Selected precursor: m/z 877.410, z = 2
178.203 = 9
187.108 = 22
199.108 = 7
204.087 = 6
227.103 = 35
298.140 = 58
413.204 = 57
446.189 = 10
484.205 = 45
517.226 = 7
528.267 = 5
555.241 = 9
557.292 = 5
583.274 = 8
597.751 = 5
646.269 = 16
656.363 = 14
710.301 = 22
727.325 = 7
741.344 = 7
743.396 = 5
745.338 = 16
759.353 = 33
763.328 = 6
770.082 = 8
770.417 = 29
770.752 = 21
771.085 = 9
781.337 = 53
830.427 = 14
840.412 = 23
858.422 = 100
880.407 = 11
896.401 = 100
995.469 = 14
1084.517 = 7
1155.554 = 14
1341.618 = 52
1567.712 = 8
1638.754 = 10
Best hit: DSKDAEIVPEAGEPEAP (high)
Modifications: none
Theoretical neutral mass: 1752.8054 Da
Bonds covered: 10 of 16
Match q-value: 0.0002
Organism: Physcomitrium patens
Measured neutral mass: 1752.805 Da
Order taken from the database: D1-D4, P9-E10, G12-E13, P14-E15
Peaks accounted for:
- 187.108: y2
- 199.108: int. PE-28
- 227.103: int. PE
- 298.140: y3-18
- 413.204: y4
- 446.189: b4
- 484.205: int. PEAGE
- 517.226: b5
- 646.269: b6
- 741.344: b7-18
- 759.353: b7
- 781.337: y8-18
- 830.427: a8
- 840.412: b8-18
- 858.422: b8
- 896.401: y9
- 995.469: y10
- 1084.517: b10
- 1155.554: b11
- 1341.618: b13
- 1567.712: b15
- 1638.754: b16

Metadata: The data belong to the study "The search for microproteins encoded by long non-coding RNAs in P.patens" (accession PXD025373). Sample organism: Physcomitrium patens. Sample details: material: gametophore; extract: endogenous peptides. Proteolytic digestion was not part of the sample preparation. The mass spectrometer used was Q Exactive HF, with HCD as the fragmentation method.